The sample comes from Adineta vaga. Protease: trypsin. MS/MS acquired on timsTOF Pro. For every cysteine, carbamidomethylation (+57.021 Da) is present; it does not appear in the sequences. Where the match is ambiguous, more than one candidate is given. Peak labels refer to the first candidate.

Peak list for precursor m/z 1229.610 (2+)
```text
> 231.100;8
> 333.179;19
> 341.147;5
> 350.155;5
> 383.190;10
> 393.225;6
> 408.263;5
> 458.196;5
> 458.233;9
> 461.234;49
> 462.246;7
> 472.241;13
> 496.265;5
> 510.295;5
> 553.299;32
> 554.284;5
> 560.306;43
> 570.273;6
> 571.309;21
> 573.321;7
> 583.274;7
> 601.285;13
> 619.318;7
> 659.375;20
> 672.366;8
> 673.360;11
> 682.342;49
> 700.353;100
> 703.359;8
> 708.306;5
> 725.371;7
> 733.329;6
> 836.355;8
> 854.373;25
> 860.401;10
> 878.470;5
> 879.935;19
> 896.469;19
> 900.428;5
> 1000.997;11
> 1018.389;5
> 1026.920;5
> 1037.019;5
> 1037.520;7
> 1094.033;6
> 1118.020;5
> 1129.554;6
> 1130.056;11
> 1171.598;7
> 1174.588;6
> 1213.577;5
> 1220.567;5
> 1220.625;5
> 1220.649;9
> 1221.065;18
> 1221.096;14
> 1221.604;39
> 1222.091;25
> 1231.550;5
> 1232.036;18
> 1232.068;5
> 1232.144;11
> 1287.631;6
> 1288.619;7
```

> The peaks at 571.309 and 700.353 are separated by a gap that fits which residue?
The gap is 129.044, which matches glutamate (E), residue mass 129.043.

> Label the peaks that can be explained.
333.179 = y3+, 461.234 = y4+, 560.306 = y5+, 659.375 = y6+, 1287.631 = y12+, 879.935 = y16++, 1000.997 = y18++, 1094.033 = y20++, 1129.554 = y21++, 458.233 = b5+, 571.309 = b6+, 700.353 = b7+, 896.469 = b9+, 1171.598 = b11+, 553.299 = b6-H2O+, 682.342 = b7-H2O+, 878.470 = b9-H2O+, 1220.625 = p-H2O++, 1221.096 = p-NH3++, 1130.056 = y21++ M+1, 1221.604 = p-NH3++ M+1

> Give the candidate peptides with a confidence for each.
#1 TVADALEPVQFNDGDNIVVQGEK, 99%